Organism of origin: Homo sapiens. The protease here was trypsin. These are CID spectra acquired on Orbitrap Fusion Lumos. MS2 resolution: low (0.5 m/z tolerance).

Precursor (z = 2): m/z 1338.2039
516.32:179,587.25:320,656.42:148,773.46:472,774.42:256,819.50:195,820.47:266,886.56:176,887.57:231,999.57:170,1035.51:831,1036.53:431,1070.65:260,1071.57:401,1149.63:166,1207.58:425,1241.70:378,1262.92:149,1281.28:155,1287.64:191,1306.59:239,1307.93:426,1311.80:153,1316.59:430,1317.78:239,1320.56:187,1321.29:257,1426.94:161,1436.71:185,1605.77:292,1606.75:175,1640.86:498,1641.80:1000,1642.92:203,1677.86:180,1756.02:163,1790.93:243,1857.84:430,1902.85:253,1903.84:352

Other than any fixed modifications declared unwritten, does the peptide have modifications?
Yes: a TMT 6/10/11-plex tag on the N-terminus.

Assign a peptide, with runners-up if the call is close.
[TMT6plex]-DTPLYTDNTANGIALLWAPRPF [confident]

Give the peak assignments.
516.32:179 [y4],587.25:320 [y5],656.42:148 [b4],773.46:472 [y6],774.42:256 [y6 iso1],819.50:195 [b5],820.47:266 [n/a],886.56:176 [y7],887.57:231 [n/a],999.57:170 [y8],1035.51:831 [b7],1036.53:431 [b7 iso1],1070.65:260 [y9],1071.57:401 [n/a],1149.63:166 [b8],1207.58:425 [b20++],1241.70:378 [n/a],1262.92:149 [n/a],1281.28:155 [n/a],1287.64:191 [n/a],1306.59:239 [n/a],1307.93:426 [n/a],1311.80:153 [n/a],1316.59:430 [n/a],1317.78:239 [n/a],1320.56:187 [n/a],1321.29:257 [n/a],1426.94:161 [n/a],1436.71:185 [n/a],1605.77:292 [b13],1606.75:175 [b13 iso1],1640.86:498 [y15],1641.80:1000 [n/a],1642.92:203 [n/a],1677.86:180 [n/a],1756.02:163 [y16],1790.93:243 [n/a],1857.84:430 [n/a],1902.85:253 [b16],1903.84:352 [b16 iso1]

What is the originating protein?
Pre-mRNA-processing-splicing factor 8 (PRPF8, Q6P2Q9), residues 390 to 411.